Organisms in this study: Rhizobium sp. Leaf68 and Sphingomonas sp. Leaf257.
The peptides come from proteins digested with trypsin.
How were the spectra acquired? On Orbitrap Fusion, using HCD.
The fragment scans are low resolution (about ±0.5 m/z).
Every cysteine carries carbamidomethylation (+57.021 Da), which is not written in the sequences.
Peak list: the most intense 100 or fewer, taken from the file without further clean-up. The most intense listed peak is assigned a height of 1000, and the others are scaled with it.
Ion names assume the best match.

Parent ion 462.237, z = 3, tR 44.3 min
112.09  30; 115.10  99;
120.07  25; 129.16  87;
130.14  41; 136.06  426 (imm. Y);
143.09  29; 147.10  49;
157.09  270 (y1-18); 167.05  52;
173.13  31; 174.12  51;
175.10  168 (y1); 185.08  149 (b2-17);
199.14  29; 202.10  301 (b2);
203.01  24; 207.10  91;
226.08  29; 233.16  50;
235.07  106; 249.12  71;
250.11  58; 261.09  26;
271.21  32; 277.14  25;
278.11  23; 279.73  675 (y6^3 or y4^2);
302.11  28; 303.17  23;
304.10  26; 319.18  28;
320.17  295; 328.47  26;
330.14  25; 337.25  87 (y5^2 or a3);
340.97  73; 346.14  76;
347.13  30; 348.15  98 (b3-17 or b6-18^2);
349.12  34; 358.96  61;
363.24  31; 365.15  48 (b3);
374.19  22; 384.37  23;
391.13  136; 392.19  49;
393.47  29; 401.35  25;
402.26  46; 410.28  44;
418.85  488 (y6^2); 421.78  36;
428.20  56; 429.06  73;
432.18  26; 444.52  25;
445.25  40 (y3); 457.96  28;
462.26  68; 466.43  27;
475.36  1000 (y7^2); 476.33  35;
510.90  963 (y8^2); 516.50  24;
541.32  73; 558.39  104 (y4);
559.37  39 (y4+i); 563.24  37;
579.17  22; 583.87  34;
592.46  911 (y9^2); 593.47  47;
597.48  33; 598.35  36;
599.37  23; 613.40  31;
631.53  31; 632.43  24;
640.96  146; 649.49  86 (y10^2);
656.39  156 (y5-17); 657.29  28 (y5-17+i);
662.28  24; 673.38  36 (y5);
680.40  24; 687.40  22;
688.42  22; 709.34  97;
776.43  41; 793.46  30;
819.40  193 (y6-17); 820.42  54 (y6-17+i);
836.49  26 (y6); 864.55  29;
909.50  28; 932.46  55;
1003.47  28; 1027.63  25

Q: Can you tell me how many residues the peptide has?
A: A total of 11 residues.

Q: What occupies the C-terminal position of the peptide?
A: Arginine, i.e. R.

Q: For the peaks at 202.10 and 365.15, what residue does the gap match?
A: The step is 163.05; tyrosine (Y) has residue mass 163.06 and matches it.

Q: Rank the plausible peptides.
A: SNYAIYDLNRR (confidence 0.99)